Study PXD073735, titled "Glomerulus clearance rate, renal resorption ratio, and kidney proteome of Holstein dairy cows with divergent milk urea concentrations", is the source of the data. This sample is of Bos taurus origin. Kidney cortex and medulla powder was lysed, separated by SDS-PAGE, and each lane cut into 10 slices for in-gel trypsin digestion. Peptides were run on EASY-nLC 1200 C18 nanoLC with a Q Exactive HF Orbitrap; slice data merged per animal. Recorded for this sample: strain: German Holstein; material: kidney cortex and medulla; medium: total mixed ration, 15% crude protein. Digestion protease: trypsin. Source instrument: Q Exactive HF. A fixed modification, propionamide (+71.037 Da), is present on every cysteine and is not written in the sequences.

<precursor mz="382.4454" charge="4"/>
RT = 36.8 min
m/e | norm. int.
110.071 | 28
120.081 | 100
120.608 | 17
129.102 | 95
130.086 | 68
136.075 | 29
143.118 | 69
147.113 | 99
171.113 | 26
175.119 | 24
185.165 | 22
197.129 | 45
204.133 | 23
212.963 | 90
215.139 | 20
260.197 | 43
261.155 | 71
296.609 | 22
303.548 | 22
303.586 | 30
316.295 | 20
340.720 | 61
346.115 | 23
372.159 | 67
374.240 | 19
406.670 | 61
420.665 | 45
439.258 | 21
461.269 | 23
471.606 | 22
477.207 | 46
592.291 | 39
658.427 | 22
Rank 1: FTHDDSHLISLGGK
Assignment confidence: 99%
Chemical formula: C67H103N19O22
Theoretical neutral mass: 1525.7525 Da
Error: -0.0 ppm
Explained intensity: 44%
Organism: Bos taurus
Neutral mass: 1525.752 Da
Order taken from the database: F1-H7
What each peak is: 110.071 -> immonium H, 120.081 -> immonium F, 129.102 -> y1-H2O, 130.086 -> y1-NH3, 147.113 -> y1, 204.133 -> y2, 261.155 -> y3, 374.240 -> y4, 420.665 -> b7 2+, 461.269 -> y5, 477.207 -> b8 2+